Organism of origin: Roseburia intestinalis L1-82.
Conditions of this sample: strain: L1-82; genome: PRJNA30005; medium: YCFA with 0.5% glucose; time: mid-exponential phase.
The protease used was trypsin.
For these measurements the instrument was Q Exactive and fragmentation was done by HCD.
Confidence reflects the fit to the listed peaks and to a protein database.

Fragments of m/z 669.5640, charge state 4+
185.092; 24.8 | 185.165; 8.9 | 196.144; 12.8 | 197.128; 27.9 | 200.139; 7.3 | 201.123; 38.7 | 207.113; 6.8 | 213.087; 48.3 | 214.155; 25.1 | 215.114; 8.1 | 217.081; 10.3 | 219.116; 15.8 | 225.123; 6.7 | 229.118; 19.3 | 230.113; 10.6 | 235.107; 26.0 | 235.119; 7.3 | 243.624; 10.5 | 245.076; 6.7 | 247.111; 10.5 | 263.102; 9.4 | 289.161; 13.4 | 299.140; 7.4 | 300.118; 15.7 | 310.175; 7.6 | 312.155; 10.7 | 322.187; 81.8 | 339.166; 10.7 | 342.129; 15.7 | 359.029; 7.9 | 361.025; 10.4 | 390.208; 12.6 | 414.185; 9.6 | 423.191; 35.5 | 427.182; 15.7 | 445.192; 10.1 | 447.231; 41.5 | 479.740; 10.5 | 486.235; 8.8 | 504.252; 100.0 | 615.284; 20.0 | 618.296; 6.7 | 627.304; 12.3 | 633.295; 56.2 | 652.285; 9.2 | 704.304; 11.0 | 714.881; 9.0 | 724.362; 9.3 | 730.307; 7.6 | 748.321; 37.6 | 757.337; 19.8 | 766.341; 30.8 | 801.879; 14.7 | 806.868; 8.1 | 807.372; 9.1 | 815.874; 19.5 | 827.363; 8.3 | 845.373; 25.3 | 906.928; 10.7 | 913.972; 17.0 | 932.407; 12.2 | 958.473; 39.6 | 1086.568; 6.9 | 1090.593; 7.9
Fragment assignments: {"289.16": "y2+", "390.21": "y3+", "447.23": "y4+", "504.25": "y5+", "633.30": "y6+", "748.32": "y7+", "845.37": "y8+", "423.19": "y8++", "932.41": "y9+", "229.12": "b2+", "445.19": "b4+", "627.30": "b11++", "766.34": "b13++", "815.87": "b14++", "215.11": "y4-H2O++", "243.62": "y5-H2O++", "615.28": "y6-H2O+", "730.31": "y7-H2O+", "827.36": "y8-H2O+", "414.19": "y8-H2O++", "312.16": "b3-H2O+", "427.18": "b4-H2O+", "618.30": "b11-H2O++", "757.34": "b13-H2O++", "806.87": "b14-H2O++", "906.93": "b16-H2O++", "201.12": "a2+", "185.09": "SP internal", "213.09": "PD internal", "217.08": "TD internal", "219.12": "M[Oxidation]V-CO internal", "245.08": "DE internal", "247.11": "M[Oxidation]V internal", "300.12": "SPD internal", "342.13": "PDE internal", "807.37": "b14-H2O++ isotope"}
First choice: EVTDLKIDSDHMM[Oxidation]VISPDEGGTNR
Estimated probability: 60%
Runners-up: EVTDLKIDSDHM[Oxidation]MVISPDEGGTNR, probability 40%
Same sequence; the site is what is uncertain.
Protein's organism: Roseburia intestinalis